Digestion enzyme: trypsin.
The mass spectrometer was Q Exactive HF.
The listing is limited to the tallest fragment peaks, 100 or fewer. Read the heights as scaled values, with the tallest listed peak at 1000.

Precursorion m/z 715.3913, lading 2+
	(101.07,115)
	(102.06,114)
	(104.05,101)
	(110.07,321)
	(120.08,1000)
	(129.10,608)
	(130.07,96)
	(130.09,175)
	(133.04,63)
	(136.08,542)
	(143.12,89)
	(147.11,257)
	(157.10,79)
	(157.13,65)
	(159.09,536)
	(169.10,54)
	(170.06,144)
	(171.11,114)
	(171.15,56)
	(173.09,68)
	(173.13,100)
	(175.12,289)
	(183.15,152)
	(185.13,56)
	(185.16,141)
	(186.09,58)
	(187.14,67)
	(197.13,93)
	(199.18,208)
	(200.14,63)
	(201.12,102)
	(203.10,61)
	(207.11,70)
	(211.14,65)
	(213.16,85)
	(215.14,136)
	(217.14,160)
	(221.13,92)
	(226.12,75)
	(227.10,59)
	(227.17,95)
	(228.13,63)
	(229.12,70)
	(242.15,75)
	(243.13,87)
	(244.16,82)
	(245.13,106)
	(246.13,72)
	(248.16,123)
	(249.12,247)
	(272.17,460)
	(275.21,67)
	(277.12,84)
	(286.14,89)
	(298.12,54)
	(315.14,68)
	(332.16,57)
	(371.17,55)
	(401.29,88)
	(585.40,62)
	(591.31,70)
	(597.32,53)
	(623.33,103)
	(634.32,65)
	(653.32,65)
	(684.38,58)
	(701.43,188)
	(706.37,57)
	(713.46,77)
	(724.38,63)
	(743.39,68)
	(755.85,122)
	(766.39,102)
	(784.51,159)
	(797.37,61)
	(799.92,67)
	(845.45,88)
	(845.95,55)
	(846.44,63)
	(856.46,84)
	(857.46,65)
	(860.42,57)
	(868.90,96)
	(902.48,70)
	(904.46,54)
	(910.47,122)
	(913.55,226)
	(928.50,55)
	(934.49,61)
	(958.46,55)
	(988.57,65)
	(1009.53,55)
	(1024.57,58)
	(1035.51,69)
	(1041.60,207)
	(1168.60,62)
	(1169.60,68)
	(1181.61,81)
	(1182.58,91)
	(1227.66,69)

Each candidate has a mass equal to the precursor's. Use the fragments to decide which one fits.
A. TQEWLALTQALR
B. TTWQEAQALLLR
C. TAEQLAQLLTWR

B fits best.

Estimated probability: 0.99
Fragment assignments:
159.09 → imm(W)
175.12 → y_1+
913.55 → y_8+
1041.60 → y_9+
784.51 → y_7+
101.07 → imm(Q)
102.06 → imm(E)
401.29 → y_3+
713.46 → y_6+
1227.66 → y_10+
585.40 → y_5+
203.10 → b_2+
1024.57 → y_9-NH3+
371.17 → b_3-H2O+